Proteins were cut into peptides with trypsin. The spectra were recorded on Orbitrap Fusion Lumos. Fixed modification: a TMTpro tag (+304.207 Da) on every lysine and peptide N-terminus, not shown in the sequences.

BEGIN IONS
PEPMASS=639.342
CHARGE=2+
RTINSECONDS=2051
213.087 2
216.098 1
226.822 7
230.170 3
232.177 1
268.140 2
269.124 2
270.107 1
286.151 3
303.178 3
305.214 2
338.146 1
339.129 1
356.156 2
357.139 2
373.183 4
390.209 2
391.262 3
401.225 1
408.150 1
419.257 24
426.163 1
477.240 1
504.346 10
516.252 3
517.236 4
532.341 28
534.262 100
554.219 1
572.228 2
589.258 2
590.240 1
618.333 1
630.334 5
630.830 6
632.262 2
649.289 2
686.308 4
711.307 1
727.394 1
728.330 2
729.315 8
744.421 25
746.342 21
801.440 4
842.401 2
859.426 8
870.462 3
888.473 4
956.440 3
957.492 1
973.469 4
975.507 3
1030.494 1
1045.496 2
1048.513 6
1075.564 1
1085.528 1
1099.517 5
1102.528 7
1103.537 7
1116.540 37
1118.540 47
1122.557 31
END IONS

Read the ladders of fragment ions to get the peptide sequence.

Converting the precursor at m/z 639.342 (2+) to neutral mass gives 1276.669 Da.

y ions in order from the C-terminus, measured from water plus a proton (19.018):
y2 303.178: +284.160 = a gap that fits Q + R (order open)
y3 390.209: +87.031 = S
y4 477.240: +87.031 = S
y5 534.262: +57.022 = G
y6 649.289: +115.027 = D
y7 746.342: +97.053 = P
y8 859.426: +113.084 = L/I
Taking the last y ion from MH+ leaves 418.25 = N with the terminal +304.21

b series, N-terminal end first, starting from the mass of a proton (1.007):
b1 419.257: +418.250 = N with the terminal +304.21
b2 532.341: +113.084 = L/I
b4 744.421: +212.080 = a gap that fits D + P (order open)
b5 801.440: +57.019 = G
b6 888.473: +87.033 = S
b7 975.507: +87.034 = S
Last b -> MH+ - H2O (whole peptide): 284.16 = a gap that fits Q + R (order open)

Putting the steps together: NLPDGSS[284.160 Da]. This is not a full sequence. Each L may be isoleucine.

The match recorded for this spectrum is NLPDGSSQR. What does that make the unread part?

284.160: QR, 284.160 by calculation
Total: 1276.670 Da calculated, 1276.669 Da from the precursor.

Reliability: confident
Interpreted peaks:
mz,ion
534.26,y(5)
532.34,b(2)
744.42,b(4)
419.26,b(1)
746.34,y(7)
504.35,a(2)
859.43,y(8)
729.32,y(7)-NH3
630.83,prec-NH3^2+
630.33,prec-H2O^2+
888.47,b(6)
801.44,b(5)
517.24,y(5)-NH3
373.18,y(3)-NH3
286.15,y(2)-NH3
516.25,y(5)-H2O
303.18,y(2)
391.26,a(1)
975.51,b(7)
870.46,b(6)-H2O
305.21,whole tag
213.09,internal PD
390.21,y(3)
649.29,y(6)
632.26,y(6)-NH3
842.40,y(8)-NH3
572.23,internal PDGSSQ
357.14,internal PDGS
728.33,y(7)-H2O
270.11,internal PDG
216.10,internal SQ
477.24,y(4)
727.39,b(4)-NH3
957.49,b(7)-H2O